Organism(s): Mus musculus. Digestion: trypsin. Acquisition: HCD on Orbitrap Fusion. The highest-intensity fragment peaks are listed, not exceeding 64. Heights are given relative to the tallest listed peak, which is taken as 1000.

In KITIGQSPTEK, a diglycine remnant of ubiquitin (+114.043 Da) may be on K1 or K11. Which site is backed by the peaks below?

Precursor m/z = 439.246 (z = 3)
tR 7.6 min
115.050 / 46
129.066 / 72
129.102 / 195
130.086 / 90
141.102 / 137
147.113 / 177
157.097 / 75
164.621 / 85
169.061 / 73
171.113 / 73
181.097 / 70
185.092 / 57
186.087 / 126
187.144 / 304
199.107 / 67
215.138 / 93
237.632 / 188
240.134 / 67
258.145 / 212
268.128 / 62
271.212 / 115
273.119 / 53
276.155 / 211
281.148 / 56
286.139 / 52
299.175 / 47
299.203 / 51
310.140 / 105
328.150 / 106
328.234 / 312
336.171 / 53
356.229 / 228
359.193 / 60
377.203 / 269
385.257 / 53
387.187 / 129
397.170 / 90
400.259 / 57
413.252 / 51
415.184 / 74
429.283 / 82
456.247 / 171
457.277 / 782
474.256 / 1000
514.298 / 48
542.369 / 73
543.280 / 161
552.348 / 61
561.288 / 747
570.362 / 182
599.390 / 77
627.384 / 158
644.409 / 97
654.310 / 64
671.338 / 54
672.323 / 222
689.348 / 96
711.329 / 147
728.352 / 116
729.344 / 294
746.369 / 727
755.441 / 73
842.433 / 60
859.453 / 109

The modification is placed on K1, which gives K[GG]ITIGQSPTEK. The observation of b3 at 457.277, y4 at 474.256 and y5 at 561.288 is consistent with K1 and inconsistent with K11.

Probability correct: 0.99
Fragment annotation:
129.102: y1-H2O
130.086: y1-NH3
147.113: y1
157.097: internal SP-CO
171.113: internal IG
181.097: internal PT-H2O
185.092: internal SP
186.087: internal GQ
187.144: internal IT-CO
199.107: internal PT
215.138: internal IT
237.632: y4++
258.145: y2-H2O
268.128: internal SPT-H2O
273.119: internal GQS
276.155: y2
281.148: y5++
286.139: internal SPT
310.140: internal PTE-H2O
328.150: internal PTE
328.234: a2
336.171: y6-H2O++
356.229: b2
359.193: y3-H2O
377.203: y3
415.184: internal SPTE
429.283: a3
456.247: y4-H2O
457.277: b3
474.256: y4
542.369: a4
543.280: y5-H2O
552.348: b4-H2O
561.288: y5
570.362: b4
599.390: a5
627.384: b5
671.338: y6-H2O
672.323: y6-NH3
689.348: y6
728.352: y7-H2O
729.344: y7-NH3
746.369: y7
755.441: b6
842.433: y8-NH3
859.453: y8